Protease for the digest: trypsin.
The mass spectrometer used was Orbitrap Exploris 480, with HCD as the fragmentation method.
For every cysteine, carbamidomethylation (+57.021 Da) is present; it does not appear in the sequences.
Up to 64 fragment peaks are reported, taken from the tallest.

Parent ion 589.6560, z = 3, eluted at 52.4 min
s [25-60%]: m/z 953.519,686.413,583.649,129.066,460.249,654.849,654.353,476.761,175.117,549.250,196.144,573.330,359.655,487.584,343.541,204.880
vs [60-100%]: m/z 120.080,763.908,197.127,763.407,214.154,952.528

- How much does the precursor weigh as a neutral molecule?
  1765.946 Da, from (m/z − 1.00728) × 3.

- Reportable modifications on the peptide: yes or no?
  Negative.

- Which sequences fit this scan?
  QIAFNQIHEILGIDR (prob. 0.99)

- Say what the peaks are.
  immonium F (120.08); y1 (175.12); a2 (214.15); b4 (460.25); y8^2 (476.76); y5 (573.33); prec-H2O^3 (583.65); b11^2 (654.35); b11^2 isotope (654.85); y6 (686.41); y13^2 (763.41); y13^2 isotope (763.91); y8 (952.53)